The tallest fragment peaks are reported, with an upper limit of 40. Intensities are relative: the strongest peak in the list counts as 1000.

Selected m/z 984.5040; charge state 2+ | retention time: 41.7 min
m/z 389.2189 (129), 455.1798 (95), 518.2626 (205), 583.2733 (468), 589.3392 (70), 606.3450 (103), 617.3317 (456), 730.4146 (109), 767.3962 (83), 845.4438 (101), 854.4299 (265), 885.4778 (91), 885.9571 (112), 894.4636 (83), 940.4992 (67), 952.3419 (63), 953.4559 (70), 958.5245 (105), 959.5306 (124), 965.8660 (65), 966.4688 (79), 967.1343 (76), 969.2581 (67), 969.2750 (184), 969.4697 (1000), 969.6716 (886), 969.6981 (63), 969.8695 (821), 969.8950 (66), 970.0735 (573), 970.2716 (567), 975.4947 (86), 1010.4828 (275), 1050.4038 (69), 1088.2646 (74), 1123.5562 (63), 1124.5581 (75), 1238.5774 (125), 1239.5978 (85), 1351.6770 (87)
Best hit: IFQEVIDLGGEAIKGSEY - very strong
Elemental formula: C89H138N20O30; Calculated monoisotopic mass: 1966.9888 Da; Explained intensity: 35%; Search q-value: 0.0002; Observed mass: 1966.993 Da
What each peak is: y4 at 455.1798 | y5 at 583.2733 | y7 at 767.3962 | y9 at 953.4559 | y10 at 1010.4828 | y11 at 1123.5562 | y13 at 1351.6770 | y16(2+) at 854.4299 | b3 at 389.2189 | b4 at 518.2626 | b5 at 617.3317 | b6 at 730.4146 | b7 at 845.4438 | b8 at 958.5245 | a5 at 589.3392 | parent-H2O(2+) at 975.4947 | b8 13C at 959.5306 | y11 13C at 1124.5581

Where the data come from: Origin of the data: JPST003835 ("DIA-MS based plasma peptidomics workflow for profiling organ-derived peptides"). Sample: Mus musculus. Endogenous peptide extraction from mouse plasma (6 µL equivalent) and organs (400 µg equivalent); timsTOF HT LC-MS with DDA and DIA acquisition; some liver DDA runs compare precursor charge ranges 1-5 and 2-5. The sample: material: pancreas; extract: endogenous peptide extract. Keep in mind that nobody digested this sample with a protease before measuring it. The instrument was timsTOF HT.